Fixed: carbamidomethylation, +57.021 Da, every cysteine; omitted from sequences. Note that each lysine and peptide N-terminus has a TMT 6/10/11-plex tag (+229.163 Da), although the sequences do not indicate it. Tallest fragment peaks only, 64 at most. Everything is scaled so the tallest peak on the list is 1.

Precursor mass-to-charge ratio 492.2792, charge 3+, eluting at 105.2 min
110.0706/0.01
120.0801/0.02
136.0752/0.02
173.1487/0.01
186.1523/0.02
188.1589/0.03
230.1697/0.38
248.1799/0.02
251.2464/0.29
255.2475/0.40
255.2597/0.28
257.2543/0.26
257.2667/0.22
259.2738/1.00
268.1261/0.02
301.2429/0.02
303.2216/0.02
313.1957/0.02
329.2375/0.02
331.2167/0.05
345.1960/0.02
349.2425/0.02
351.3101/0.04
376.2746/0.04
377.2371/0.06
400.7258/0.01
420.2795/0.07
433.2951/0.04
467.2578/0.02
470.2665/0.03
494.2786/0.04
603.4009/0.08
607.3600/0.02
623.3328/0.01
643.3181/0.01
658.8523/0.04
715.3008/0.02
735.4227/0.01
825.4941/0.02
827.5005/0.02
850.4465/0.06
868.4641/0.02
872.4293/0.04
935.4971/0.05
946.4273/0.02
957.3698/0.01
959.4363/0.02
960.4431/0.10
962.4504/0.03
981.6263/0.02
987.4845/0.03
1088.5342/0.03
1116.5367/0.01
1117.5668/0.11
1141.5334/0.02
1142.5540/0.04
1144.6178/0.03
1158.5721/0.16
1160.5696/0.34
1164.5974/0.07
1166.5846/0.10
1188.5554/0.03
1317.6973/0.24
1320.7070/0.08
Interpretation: TYIQDAVGK with a sodium ion in place of a proton (+21.982 Da) (unlocalised)
Confidence: 0.40
Fragment assignments: 136.0752 immonium Y; 230.1697 intact tag; 303.2216 a1; 331.2167 b1; 376.2746 y1; 433.2951 y2; 494.2786 b2; 603.4009 y4; 607.3600 b3; 735.4227 b4; 868.4641 y6; 872.4293 b5; 1144.6178 y8

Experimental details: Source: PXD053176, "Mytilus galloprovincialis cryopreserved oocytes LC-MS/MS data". The sample was sourced from Mytilus galloprovincialis. The sample: material: oocytes; multiplexed conditions: seawater control, DMSO 1.5 M, ethylene glycol 1.5 M, each cryoprotectant with flash freezing or monitored slow freezing; fraction: 5. Digested with trypsin. The instrument was LTQ Orbitrap Elite.